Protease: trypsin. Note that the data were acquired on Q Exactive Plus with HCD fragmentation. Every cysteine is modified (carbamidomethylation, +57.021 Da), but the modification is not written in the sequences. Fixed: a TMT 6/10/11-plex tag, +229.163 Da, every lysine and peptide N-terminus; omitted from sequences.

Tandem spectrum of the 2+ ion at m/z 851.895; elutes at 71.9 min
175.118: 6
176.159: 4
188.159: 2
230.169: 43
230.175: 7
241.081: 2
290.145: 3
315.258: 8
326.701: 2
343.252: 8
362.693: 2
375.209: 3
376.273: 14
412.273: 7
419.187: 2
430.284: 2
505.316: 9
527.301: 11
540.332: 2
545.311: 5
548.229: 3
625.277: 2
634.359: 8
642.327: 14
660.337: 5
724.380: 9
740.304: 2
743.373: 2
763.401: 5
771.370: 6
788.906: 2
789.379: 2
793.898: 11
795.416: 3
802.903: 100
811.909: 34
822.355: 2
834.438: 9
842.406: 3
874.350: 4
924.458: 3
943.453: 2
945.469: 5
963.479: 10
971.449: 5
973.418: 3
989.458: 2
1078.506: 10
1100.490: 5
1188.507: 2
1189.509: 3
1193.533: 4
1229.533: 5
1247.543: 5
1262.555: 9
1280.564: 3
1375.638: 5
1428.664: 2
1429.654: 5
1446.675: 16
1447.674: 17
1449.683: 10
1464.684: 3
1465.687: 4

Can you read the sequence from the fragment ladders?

Neutral mass 1701.775 Da (precursor m/z 851.895, 2+).

y ladder, starting at 19.018 for water plus a proton, read from the C-terminus:
y1 376.273: +357.255 = K(+229.16)
y2 505.316: +129.043 = E
y3 634.359: +129.043 = E
y4 763.401: +129.042 = E
y5 834.438: +71.037 = A
y6 963.479: +129.041 = E
y7 1078.506: +115.027 = D
y8 1193.533: +115.027 = D
How far from the last y ion to MH+? 509.25 = a gap that this step does not resolve

The b ladder begins at 1.007 (a proton) and is read from the N-terminus:
b1 343.252: +342.245 = L/I with the terminal +229.16
b 625.277: +282.025 = a gap that this step does not resolve
b 740.304: +115.027 = D

Between the cleavages of b 343.252 and y 1193.533, by the precursor mass: 167.01 = S(+79.97)

Assigned peptide IS(ph)DDEAEEEK, theoretical mass 1701.775 Da. Telling L from I takes more than these masses.

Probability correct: 0.99
Ion assignments: 802.90: p-H3PO4++ | 230.17: tag ion | 376.27: y1 | 642.33: b4-H3PO4 | 527.30: b3-H3PO4 | 963.48: y6 | 1078.51: y7 | 1262.56: y9-H3PO4 | 505.32: y2 | 834.44: y5 | 343.25: b1 | 634.36: y3 | 315.26: a1 | 412.27: b2-H3PO4 | 771.37: b5-H3PO4 | 971.45: b7-H3PO4 | 945.47: y6-H2O | 1100.49: b8-H3PO4 | 1229.53: b9-H3PO4 | 763.40: y4 | 1193.53: y8 | 842.41: b6-H3PO4 | 625.28: b3 | 740.30: b4